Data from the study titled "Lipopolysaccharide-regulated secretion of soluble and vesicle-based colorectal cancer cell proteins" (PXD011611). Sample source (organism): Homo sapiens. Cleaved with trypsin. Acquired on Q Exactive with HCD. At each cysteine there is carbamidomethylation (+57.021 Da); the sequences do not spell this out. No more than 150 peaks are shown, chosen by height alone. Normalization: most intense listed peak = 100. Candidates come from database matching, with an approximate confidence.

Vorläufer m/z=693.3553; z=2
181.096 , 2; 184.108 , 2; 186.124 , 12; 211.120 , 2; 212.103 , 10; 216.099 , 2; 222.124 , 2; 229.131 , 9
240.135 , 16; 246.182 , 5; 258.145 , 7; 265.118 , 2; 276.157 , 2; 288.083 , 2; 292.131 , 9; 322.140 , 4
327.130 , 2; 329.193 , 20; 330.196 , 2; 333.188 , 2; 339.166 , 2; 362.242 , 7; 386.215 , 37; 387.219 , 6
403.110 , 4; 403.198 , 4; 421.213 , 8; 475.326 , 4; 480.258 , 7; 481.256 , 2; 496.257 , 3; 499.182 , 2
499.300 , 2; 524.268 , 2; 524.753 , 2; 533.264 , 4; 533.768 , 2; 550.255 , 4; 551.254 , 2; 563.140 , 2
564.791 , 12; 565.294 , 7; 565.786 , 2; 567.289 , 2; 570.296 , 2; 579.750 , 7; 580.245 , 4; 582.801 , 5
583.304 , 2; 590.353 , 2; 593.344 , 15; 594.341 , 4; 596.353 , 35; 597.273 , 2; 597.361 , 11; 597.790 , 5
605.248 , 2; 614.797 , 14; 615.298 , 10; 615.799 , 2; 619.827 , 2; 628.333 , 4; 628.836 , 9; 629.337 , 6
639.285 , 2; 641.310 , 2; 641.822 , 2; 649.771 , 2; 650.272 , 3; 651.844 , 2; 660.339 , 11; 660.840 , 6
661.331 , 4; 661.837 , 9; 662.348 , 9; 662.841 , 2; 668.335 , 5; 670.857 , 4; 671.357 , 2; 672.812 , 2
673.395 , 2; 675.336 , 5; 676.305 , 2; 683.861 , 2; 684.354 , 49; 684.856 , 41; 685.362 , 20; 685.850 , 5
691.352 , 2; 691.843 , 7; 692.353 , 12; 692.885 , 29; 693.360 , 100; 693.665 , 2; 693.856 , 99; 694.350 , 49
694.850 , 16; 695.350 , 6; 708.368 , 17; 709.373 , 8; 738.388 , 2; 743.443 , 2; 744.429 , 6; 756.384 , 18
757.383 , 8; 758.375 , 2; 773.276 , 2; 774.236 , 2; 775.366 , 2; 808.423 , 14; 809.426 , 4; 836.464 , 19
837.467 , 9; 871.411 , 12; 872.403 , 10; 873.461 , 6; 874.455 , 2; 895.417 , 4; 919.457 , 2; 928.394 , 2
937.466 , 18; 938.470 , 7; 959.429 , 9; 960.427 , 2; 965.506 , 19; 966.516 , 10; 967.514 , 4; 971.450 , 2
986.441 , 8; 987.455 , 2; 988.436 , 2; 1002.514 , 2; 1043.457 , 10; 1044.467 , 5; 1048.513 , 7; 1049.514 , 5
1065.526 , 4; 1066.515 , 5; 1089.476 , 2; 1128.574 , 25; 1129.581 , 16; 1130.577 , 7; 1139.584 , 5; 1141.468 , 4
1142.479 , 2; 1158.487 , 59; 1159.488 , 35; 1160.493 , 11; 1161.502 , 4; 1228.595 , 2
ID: EKYEKDIAAYR
Conf.: almost certain
Modifications: none
Chemical formula: C62H96N16O20
Calculated monoisotopic mass: 1384.6987 Da
Intensity explained: 43%
Precursor neutral mass: 1384.696 Da
Order taken from the database: A8-R11
Fragment assignments:
693.360 → precursor^2+
693.856 → precursor^2+ isotope
684.354 → precursor-18^2+
684.856 → precursor-18^2+ isotope
1128.574 → y9
685.362 → precursor-18^2+ 2nd isotope
836.464 → y7
965.506 → y8
708.368 → y6
240.135 → b2-18
1129.581 → y9 isotope
593.344 → y5
564.791 → y9^2+
660.339 → b5-18
966.516 → y8 isotope
628.836 → y10^2+
837.467 → y7 isotope
421.213 → b3
709.373 → y6 isotope
258.145 → b2
565.294 → y9^2+ isotope
480.258 → y4
1130.577 → y9 2nd isotope
629.337 → y10^2+ isotope
597.790 → b10-17^2+
550.255 → b4
967.514 → y8 2nd isotope
594.341 → y5 isotope
661.331 → b5-17
403.198 → b3-18
691.352 → y6-17
551.254 → b4 isotope
775.366 → b6-18
619.827 → y10-18^2+
Likely also present: SAYQEAM[+15.9949]DISKK [z=2] - b3 322.140, y3 362.242, y4 475.326, y5 590.353, y7 808.423, y8 937.466, y9 1065.526, y10 1228.595